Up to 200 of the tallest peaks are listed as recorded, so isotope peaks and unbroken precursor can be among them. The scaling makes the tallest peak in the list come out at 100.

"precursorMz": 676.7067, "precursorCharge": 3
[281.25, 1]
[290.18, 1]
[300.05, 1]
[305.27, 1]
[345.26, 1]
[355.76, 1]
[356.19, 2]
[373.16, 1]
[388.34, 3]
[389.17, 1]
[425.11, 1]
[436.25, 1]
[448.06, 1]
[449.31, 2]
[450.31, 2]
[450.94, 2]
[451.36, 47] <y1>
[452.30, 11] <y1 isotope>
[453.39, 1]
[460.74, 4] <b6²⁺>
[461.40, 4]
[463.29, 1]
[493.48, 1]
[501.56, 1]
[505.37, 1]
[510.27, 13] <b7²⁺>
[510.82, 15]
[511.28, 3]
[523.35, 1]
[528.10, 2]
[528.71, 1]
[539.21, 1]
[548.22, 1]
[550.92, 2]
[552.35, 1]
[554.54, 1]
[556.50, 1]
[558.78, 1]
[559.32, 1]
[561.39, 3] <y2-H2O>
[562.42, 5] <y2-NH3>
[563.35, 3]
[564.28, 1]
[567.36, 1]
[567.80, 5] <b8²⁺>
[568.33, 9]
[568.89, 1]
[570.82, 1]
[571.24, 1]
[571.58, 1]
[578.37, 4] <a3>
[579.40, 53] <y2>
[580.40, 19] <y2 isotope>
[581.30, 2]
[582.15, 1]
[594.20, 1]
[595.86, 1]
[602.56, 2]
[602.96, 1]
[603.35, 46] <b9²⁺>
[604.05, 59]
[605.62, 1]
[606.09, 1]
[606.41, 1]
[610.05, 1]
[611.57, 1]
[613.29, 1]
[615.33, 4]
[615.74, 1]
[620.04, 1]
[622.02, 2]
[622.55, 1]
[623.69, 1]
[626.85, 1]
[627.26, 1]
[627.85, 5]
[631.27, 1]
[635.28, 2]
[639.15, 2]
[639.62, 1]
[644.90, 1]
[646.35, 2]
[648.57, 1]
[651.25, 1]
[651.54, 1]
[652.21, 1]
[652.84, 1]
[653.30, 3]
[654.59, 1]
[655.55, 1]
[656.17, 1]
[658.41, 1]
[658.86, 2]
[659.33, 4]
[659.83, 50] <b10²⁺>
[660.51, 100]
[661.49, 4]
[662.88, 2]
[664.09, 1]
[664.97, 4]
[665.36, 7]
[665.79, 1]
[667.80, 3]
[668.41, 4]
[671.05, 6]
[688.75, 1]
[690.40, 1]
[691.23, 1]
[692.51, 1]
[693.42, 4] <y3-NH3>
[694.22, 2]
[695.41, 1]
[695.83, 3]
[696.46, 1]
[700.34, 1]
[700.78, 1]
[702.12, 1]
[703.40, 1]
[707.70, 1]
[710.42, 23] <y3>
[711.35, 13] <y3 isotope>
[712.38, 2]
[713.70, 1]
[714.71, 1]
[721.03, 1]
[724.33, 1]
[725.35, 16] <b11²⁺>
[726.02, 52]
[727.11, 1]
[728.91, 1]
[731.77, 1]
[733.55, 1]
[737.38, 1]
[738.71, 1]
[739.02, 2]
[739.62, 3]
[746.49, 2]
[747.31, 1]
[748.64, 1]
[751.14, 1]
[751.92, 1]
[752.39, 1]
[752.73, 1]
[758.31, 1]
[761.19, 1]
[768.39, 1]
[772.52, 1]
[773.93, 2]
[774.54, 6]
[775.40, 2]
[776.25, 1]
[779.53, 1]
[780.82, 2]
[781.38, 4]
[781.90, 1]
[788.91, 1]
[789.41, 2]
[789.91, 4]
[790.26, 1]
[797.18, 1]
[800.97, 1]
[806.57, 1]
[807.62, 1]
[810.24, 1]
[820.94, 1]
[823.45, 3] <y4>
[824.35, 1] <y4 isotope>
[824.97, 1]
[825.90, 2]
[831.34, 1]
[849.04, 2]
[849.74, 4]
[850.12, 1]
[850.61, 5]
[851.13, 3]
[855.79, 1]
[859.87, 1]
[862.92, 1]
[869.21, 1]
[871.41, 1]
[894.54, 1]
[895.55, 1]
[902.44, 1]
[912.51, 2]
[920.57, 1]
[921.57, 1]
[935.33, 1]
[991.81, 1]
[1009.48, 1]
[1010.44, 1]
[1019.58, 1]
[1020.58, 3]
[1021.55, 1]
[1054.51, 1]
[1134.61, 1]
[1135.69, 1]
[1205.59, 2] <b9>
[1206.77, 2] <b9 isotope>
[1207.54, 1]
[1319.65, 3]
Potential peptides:
1) (tmtpro)-MAVQDAVDALMQK(tmtpro) (very high)
Modified residues: a TMTpro tag on the N-terminus and a TMTpro tag on K13 | Chemical formula: C75[13C]14H152N18[15N]4O26S2 | Precursor error: -2.9 ppm | Explained intensity: 40% | Bonds covered: 7 of 12 | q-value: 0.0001 | From protein: Ran GTPase-activating protein 1 (RANGAP1, P46060) | Protein positions: 488-500 | Organism: Homo sapiens | Order not fixed by the main ion series: M1-A6

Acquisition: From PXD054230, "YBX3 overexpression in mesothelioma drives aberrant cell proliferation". Species of origin: Homo sapiens. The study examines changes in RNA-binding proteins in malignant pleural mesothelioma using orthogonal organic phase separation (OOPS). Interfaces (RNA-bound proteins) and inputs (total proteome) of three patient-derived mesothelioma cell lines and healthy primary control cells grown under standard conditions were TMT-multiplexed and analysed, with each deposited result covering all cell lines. The digest was prepared with trypsin. The peptide ions were fragmented by CID; the mass spectrometer was Orbitrap Fusion Lumos. Fragment tolerance: 0.5 m/z.